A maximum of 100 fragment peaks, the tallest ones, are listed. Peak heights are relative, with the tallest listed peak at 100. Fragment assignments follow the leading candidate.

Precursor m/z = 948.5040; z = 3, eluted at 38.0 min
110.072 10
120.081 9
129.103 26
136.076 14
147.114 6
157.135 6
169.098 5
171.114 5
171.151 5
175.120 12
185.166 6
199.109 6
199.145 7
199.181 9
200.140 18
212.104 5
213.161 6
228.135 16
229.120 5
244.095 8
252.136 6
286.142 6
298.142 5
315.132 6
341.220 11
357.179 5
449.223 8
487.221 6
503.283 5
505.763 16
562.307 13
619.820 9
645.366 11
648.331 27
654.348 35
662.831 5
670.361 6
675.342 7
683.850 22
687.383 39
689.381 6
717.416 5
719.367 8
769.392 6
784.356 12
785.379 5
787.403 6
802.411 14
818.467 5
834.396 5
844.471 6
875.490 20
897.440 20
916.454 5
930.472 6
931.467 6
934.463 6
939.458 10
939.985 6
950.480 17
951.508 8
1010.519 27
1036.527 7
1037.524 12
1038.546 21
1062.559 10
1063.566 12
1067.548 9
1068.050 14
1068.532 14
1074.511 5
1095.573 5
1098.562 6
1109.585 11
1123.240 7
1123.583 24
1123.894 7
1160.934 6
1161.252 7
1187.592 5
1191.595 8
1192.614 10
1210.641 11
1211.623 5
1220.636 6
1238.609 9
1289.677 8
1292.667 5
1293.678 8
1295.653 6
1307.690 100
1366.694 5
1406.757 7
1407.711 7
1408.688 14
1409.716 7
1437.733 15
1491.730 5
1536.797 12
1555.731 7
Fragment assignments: 147.114 -> y1, 503.283 -> y4, 717.416 -> y6, 818.467 -> y7, 875.490 -> y8, 1038.546 -> y9, 1109.585 -> y10, 1210.641 -> y11, 1307.690 -> y12, 654.348 -> y12++, 1406.757 -> y13, 487.221 -> b4, 784.356 -> b7, 897.440 -> b8, 449.223 -> b8++, 1010.519 -> b9, 505.763 -> b9++, 562.307 -> b10++, 619.820 -> b11++, 1295.653 -> b12, 648.331 -> b12++, 1366.694 -> b13, 683.850 -> b13++, 1437.733 -> b14, 719.367 -> b14++, 1536.797 -> b15, 129.103 -> y1-H2O, 1192.614 -> y11-H2O, 1289.677 -> y12-H2O, 1220.636 -> b11-H2O, 675.342 -> b13-NH3++, 169.098 -> internal-PA, 171.114 -> internal-AV, 199.109 -> internal-PT, 200.140 -> internal-NL-CO, 228.135 -> internal-NL, 229.120 -> internal-ID, 244.095 -> internal-NE, 286.142 -> internal-IDG, 298.142 -> internal-EPA, 315.132 -> internal-DGAA, 357.179 -> internal-IEN, 136.076 -> immonium Y
Sequence: KDNEPAEILIDGAAVPTAYGTTIENLK (99%)
Molecular formula: C125H203N31O44
Calculated monoisotopic mass: 2842.4600 Da
Explained intensity: 54%
Bonds covered: 18 of 26
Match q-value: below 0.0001
Measured neutral mass: 2842.490 Da

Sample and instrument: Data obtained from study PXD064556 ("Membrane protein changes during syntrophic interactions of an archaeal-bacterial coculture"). The study covers Nitratidesulfovibrio vulgaris str. Hildenborough and Methanococcus maripaludis S2. Experimental condition: material: whole cells; medium: CCMA medium, anaerobic, 37 °C; time: stationary phase. The proteins were cleaved with trypsin. Instrument: Orbitrap Exploris 480, HCD.